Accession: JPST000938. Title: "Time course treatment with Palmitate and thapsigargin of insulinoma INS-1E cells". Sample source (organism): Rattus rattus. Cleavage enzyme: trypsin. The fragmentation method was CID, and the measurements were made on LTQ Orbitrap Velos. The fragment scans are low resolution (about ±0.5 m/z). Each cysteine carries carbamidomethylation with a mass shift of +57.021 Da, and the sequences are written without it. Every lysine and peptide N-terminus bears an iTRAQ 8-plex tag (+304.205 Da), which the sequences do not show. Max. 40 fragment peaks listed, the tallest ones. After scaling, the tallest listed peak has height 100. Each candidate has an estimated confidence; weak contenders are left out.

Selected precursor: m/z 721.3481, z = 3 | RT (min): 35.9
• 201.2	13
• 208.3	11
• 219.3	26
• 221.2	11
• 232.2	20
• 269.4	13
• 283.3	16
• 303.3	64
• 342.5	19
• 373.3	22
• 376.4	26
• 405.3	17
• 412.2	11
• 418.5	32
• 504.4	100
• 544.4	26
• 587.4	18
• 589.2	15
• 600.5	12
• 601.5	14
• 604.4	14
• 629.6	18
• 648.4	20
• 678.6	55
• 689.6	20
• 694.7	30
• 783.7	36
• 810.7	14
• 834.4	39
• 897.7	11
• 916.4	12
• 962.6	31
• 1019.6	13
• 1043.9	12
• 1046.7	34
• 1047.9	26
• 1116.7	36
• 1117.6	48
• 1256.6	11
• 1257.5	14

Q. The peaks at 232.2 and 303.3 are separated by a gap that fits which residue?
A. The match is alanine (A): gap 71.1, residue mass 71.0.

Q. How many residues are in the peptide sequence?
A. Peptide length = 19 residues.

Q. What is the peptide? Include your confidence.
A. AQPLSSGTPGQDDGEDAGR - very high, 99%

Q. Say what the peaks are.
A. 232.2 [y2] | 303.3 [y3] | 376.4 [b1] | 418.5 [y4] | 504.4 [b2] | 587.4 [y6-NH3] | 601.5 [b3] | 604.4 [y6] | 783.7 [b5-H2O] | 834.4 [y8] | 962.6 [y9] | 1019.6 [y10] | 1046.7 [b8] | 1047.9 [b8 M+1] | 1116.7 [y11]

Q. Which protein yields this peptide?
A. Homeobox protein cut-like 1 (Cux1, P53565, Rattus norvegicus), residues 1368 to 1386 (shared; other genes: 1).